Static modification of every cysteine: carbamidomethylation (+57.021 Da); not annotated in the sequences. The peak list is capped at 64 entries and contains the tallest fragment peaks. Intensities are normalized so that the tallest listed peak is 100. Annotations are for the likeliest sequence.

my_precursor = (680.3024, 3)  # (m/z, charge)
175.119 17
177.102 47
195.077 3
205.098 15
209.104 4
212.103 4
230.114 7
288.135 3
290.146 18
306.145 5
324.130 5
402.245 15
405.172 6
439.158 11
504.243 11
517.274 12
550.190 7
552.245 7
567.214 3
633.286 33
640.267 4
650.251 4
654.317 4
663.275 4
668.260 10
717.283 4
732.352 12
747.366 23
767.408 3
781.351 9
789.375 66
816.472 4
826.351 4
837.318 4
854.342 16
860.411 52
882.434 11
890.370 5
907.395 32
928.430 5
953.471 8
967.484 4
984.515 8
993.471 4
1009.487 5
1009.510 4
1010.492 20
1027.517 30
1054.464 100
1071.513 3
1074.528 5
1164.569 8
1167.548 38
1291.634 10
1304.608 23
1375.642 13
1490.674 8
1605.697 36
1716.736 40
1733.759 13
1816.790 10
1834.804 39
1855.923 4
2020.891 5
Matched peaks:
175.119	y1
177.102	a2
205.098	b2
209.104	internal AH
212.103	internal TQ-H2O
230.114	internal TQ
288.135	b3-H2O
306.145	b3
324.130	internal DAH
402.245	y3
439.158	internal DDAH
517.274	y4
717.283	b7-H2O
747.366	y6
854.342	b8-H2O
890.370	y7-NH3
907.395	y7
1054.464	y8
1167.548	y9
1304.608	y10
1375.642	y11
1490.674	y12
1605.697	y13
1716.736	y14-NH3
1733.759	y14
1816.790	y15-H2O
1834.804	y15
Call: GFTQDDAHIFCTEDQVR - secure
Mods: only the fixed ones; Chemical formula: C86H127N25O31S; Calculated mass: 2037.8851 Da; Mass error: +0.2 ppm; Cleavages seen: 13 of 16; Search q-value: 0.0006; Observed mass: 2037.885 Da; Order not shown by the fragments: G1-F2, T12-E13, Q15-V16

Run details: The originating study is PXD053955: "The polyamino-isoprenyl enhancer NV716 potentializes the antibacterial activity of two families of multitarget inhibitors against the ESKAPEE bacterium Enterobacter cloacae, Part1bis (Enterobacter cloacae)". The sample under study is from Enterobacter cloacae. Experimental condition: strain: ATCC 23355; material: cell lysate; extract: streptavidin enrichment of click-labelled proteins. Proteins were cut into peptides with trypsin. Instrument of acquisition: Q Exactive Plus. Fragment m/z values are singly charged equivalents where a charge could be assigned, and as recorded otherwise.